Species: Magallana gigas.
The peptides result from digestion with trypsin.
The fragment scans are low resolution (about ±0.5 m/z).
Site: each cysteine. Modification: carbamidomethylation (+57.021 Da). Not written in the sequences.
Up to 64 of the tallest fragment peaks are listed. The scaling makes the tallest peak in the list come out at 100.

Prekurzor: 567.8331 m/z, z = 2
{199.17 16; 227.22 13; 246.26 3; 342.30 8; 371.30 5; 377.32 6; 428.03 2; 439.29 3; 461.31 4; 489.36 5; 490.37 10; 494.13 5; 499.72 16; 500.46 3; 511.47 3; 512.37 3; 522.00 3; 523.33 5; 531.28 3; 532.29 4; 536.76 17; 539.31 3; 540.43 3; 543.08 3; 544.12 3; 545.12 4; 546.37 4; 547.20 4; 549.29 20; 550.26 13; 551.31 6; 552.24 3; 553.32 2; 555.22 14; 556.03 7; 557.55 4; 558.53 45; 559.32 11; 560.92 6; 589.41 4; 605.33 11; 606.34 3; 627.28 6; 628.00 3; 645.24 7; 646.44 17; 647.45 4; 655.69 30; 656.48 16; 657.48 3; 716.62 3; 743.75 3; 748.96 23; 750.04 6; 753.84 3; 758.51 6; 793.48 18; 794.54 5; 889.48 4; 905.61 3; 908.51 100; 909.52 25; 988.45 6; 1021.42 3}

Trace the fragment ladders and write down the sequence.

For precursor m/z 567.8331 and charge 2+: neutral mass 1133.652 Da.

y series, read from the C-terminus, starting from water plus a proton (19.018):
y2 246.26: +227.24 = a gap that fits A + R, or K/Q + V, or L/I + N (order open)
y3 377.32: +131.06 = M
y4 490.37: +113.05 = L/I
y5 589.41: +99.04 = V
y6 646.44: +57.03 = G
y7 793.48: +147.04 = F
y8 908.51: +115.03 = D
The last y ion falls 226.15 short of MH+, which corresponds to a gap that fits E + P, or L/I + L/I (order open)

b series, reading in from the N-terminus, initial value a proton (1.007):
b2 227.22: +226.21 = a gap that fits E + P, or L/I + L/I (order open)
b3 342.30: +115.08 = D
b4 489.36: +147.06 = F
b5 546.37: +57.01 = G
b7 758.51: +212.14 = a gap that fits D + P, or L/I + V (order open)
b8 889.48: +130.97 = M
Gap between the last b ion and the whole peptide (MH+, less water): 227.17 = a gap that fits A + R, or K/Q + V, or L/I + N (order open)

Result: [226.21 Da]DFGVLM[227.24 Da], incomplete where a mass is shown. Any L could be I.

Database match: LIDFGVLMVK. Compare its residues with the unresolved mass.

The gap of 226.21 is LI, calculated 226.168.
The gap of 227.24 is VK, calculated 227.163.
Peptide mass: 1133.652 Da (calculated).

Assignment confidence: very high
Fragment assignments: 199.17 a2; 227.22 b2; 246.26 y2; 342.30 b3; 377.32 y3; 461.31 a4; 489.36 b4; 490.37 y4; 546.37 b5; 558.53 parent-H2O(2+); 589.41 y5; 646.44 y6; 647.45 y6+i; 758.51 b7; 793.48 y7; 794.54 y7+i; 889.48 b8; 908.51 y8; 909.52 y8+i